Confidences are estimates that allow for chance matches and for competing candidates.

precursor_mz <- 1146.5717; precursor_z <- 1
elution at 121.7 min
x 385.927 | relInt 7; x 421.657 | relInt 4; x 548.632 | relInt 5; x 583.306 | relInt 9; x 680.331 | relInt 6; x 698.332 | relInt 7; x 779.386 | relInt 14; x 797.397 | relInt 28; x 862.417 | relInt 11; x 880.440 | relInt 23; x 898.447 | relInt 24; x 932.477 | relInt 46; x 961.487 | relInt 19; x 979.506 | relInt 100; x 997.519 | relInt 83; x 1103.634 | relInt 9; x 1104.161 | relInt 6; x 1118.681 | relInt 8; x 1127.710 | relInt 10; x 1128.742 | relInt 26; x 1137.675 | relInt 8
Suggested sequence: DVPDGTLVTVM (99%)
Modified residues: none | Elemental formula: C49H83N11O18S | Theoretical neutral mass: 1145.5638 Da | Matched intensity: 75% | Cleavages seen: 5 of 10 | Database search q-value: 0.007 | From protein: Runt-related transcription factor 1 (RUNX1, Q01196) | Species: Homo sapiens | Observed mass: 1145.564 Da
Fragment annotation:
m/z 583.306: internal-PDGTLV
m/z 680.331: b7-H2O
m/z 698.332: b7
m/z 779.386: b8-H2O
m/z 797.397: b8
m/z 880.440: b9-H2O
m/z 898.447: b9
m/z 932.477: y9
m/z 979.506: b10-H2O
m/z 997.519: b10

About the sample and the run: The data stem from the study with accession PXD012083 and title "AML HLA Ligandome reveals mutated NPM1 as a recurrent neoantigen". Sample organism: Homo sapiens. Sample conditions: material: peripheral blood mononuclear cells; clinical group: acute myeloid leukemia; extract: HLA-bound peptides (immunoprecipitation). Which protease was used? None; the peptides were measured undigested. Fragmentation: CID.